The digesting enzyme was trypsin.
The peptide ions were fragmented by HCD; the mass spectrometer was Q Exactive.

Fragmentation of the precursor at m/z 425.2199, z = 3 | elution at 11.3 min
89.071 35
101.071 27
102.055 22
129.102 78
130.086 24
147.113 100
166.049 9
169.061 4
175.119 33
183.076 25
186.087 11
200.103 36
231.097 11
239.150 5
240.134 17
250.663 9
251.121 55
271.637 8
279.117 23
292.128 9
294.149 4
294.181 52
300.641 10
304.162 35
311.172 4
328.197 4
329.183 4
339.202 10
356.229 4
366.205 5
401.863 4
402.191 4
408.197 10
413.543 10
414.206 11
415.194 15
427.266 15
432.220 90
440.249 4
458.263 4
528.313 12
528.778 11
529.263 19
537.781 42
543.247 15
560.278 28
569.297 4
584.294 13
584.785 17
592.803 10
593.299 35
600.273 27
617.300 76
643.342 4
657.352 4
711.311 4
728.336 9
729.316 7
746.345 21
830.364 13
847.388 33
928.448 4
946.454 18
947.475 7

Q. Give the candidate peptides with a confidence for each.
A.
* AQKVTEGQQER - 99%

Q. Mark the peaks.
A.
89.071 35 unassigned
101.071 27 Imm-Q
102.055 22 Imm-E
129.102 78 unassigned
130.086 24 unassigned
147.113 100 unassigned
166.049 9 unassigned
169.061 4 unassigned
175.119 33 y1
183.076 25 b2-NH3
186.087 11 internal-GQ
200.103 36 b2
231.097 11 internal-TE
239.150 5 unassigned
240.134 17 unassigned
250.663 9 unassigned
251.121 55 unassigned
271.637 8 y4-H2O(2+)
279.117 23 unassigned
292.128 9 unassigned
294.149 4 unassigned
294.181 52 unassigned
300.641 10 y5-NH3(2+)
304.162 35 y2
311.172 4 b3-NH3
328.197 4 b3
329.183 4 b6(2+)
339.202 10 unassigned
356.229 4 internal-QKV
366.205 5 unassigned
401.863 4 unassigned
402.191 4 unassigned
408.197 10 unassigned
413.543 10 unassigned
414.206 11 y3-H2O
415.194 15 y3-NH3
427.266 15 b4
432.220 90 y3
440.249 4 unassigned
458.263 4 internal-KVTE
528.313 12 b5
528.778 11 y9-H2O(2+)
529.263 19 y9-NH3(2+)
537.781 42 y9(2+)
543.247 15 y4-NH3
560.278 28 y4
569.297 4 unassigned
584.294 13 unassigned
584.785 17 unassigned
592.803 10 y10-H2O(2+)
593.299 35 y10-NH3(2+)
600.273 27 y5-NH3
617.300 76 y5
643.342 4 unassigned
657.352 4 b6
711.311 4 unassigned
728.336 9 y6-H2O
729.316 7 y6-NH3
746.345 21 y6
830.364 13 y7-NH3
847.388 33 y7
928.448 4 y8-H2O
946.454 18 y8
947.475 7 unassigned

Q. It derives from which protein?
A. Transcription intermediary factor 1-beta (TRIM28, Q13263), residues 317 to 327.

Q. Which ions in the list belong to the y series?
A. y1, y2, y3, y4, y5, y6, y7, y8 and y9.